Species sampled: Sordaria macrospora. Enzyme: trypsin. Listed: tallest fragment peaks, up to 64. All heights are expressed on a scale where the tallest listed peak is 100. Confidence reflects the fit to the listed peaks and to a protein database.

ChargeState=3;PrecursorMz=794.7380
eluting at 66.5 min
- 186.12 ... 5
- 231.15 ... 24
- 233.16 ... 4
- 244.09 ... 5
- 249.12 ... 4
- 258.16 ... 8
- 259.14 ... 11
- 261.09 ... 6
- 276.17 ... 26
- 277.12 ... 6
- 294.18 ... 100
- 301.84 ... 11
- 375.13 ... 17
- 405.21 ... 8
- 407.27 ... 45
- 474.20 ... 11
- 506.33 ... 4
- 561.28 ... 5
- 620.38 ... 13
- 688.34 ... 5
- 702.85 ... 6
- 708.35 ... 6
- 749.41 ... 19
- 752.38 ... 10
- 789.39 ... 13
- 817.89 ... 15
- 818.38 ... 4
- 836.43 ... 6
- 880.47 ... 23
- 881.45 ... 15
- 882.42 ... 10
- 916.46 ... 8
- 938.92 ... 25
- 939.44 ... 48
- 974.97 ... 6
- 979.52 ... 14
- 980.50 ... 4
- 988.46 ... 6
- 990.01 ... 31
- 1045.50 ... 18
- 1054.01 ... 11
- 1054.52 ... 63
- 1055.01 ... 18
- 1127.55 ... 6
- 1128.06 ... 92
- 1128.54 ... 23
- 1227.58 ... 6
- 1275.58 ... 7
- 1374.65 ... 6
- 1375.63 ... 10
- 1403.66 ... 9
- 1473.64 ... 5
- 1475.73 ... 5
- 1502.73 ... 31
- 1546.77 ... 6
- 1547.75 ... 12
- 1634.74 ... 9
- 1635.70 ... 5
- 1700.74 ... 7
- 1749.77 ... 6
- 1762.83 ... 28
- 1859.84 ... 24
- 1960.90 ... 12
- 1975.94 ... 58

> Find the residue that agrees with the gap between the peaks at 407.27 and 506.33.
Measured gap 99.06 versus residue mass 99.07: a match to valine (V).

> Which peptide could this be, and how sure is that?
KFEFQRPYGSYVMENVLFK - firm

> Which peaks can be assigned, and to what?
- y2, 294.18
- b16, 1975.94
- y3, 407.27
- b12, 1502.73
- b14, 1762.83
- b2, 276.17
- b15++, 938.92
- b15-NH3, 1859.84
- y7, 880.47
- y6, 749.41
- y17-NH3++, 1045.50
- int(MEN), 375.13
- y8, 979.52
- y5, 620.38
- y17++, 1054.01
- b2-NH3, 259.14
- int(VMEN), 474.20
- b11, 1403.66
- b7-NH3, 916.46
- b2-H2O, 258.16
- b3, 405.21
- y18++, 1127.55
- int(FE), 277.12
- int(ME), 261.09
- b6, 836.43
- b16++, 988.46
- y13, 1546.77
- int(EN), 244.09
- int(EFQR), 561.28
- y4, 506.33
- int(FE-CO), 249.12
- y16-H2O++, 980.50

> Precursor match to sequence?
Computed m/z 794.7366, giving +1.8 ppm error.

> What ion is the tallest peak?
Assignment for m/z 294.18: y2, i.e. the last 2 residues (FK), charge 1+.

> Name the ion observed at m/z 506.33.
The signal at m/z 506.33 is annotated y4: the last 4 residues (VLFK), charge 1+.